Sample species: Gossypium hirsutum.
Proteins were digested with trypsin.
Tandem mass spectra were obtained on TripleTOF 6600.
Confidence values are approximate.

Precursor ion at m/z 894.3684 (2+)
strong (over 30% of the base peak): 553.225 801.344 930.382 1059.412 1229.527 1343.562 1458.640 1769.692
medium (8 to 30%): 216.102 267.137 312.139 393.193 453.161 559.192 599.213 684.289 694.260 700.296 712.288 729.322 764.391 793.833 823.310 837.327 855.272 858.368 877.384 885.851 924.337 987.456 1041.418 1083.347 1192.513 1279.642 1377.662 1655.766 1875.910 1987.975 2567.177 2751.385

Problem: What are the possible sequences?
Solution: GGSQDNGLEETFC(+57.02)SMR, confident, 99%

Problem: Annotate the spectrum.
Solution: 393.193 -> y3, 553.225 -> y4, 599.213 -> b7-NH3, 700.296 -> y5, 712.288 -> b8-NH3, 729.322 -> b8, 793.833 -> y13++, 801.344 -> y6, 858.368 -> b9, 885.851 -> prec-NH3++, 930.382 -> y7, 1041.418 -> y8-H2O, 1059.412 -> y8, 1229.527 -> y10, 1343.562 -> y11